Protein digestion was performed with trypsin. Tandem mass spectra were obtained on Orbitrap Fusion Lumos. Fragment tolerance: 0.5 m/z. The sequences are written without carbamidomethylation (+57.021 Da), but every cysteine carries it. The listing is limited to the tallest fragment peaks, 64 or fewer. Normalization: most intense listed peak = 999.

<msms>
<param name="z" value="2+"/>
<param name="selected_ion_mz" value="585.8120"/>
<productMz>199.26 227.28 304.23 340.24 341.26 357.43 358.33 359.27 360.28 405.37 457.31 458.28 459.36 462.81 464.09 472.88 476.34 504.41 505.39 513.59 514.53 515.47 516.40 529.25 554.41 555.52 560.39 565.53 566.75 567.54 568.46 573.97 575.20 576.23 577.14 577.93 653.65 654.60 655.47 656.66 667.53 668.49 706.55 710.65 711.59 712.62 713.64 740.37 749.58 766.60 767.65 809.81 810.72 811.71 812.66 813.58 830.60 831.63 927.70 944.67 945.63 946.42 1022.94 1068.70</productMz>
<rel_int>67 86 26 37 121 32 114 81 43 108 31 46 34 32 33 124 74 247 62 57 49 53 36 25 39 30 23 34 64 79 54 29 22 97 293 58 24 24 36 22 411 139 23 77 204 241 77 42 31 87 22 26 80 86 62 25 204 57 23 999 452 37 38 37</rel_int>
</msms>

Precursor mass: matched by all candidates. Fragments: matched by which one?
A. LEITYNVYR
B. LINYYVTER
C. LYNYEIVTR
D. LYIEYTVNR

Which one? B, LINYYVTER. b and y ions that find a matching peak: 3 for A, 11 for B, 2 for C and 1 for D.

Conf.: 99%
Assignments: y2 = 304.23, y3 = 405.37, y5 = 667.53, y6 = 830.60, y7 = 944.67, y7^2 = 472.88, b2 = 227.28, b3 = 341.26, b6 = 766.60, b6-NH3 = 749.58, a2 = 199.26, y4 or b4 = 504.41, precursor-H2O^2 = 577.14, y5 iso1 = 668.49, b6 iso1 = 767.65, y6 iso1 = 831.63, y7 iso1 = 945.63